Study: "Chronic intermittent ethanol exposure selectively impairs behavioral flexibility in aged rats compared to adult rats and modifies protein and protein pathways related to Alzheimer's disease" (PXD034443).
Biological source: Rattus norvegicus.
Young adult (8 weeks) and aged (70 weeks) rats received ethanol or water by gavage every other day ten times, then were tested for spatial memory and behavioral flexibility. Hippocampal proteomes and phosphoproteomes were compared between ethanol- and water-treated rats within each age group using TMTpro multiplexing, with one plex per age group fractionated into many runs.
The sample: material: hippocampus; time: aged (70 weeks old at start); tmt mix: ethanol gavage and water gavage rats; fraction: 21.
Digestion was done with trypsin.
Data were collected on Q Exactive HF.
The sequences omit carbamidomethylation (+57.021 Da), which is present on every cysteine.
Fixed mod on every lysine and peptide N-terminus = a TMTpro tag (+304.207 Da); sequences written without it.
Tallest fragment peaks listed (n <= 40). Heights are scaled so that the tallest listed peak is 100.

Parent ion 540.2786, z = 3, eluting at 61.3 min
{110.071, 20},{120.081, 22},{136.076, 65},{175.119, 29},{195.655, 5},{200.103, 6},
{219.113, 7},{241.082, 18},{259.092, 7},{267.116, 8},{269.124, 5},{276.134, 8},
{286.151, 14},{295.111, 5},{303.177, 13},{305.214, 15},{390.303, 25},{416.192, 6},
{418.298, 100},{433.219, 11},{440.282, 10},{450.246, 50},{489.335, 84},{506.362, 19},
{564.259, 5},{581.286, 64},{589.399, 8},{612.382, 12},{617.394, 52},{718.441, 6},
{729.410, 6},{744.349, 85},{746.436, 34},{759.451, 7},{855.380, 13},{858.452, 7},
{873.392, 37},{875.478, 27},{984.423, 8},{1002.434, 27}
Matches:
1. IAQEEYMFQR, high, 99%
Modified residues: only the fixed ones; Chemical formula: C66[13C]7H112N16[15N]2O21S; Calculated mass: 1617.8146 Da; Precursor mass error: -0.4 ppm; Explained intensity: 90%; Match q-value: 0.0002; Order not fixed by the main ion series: none
Peak identities: b1 418.298, y5 744.349, b2 489.335, imm(Y) 136.076, y4 581.286, b3 617.394, y3 450.246, y6 873.392, b4 746.436, y1 175.119, y7 1002.434, b5 875.478, a1 390.303, imm(F) 120.081, EE-18 internal 241.082, whole tag 305.214, y2-17 286.151, y6-18 855.380, y2 303.177, y3-17 433.219, a3 589.399, YM-28 internal 267.116, y7-18 984.423, FQ internal 276.134, b5-17 858.452, EE internal 259.092, a4 718.441, b4-17 729.410, AQ internal 200.103, YM internal 295.111, y4-17 564.259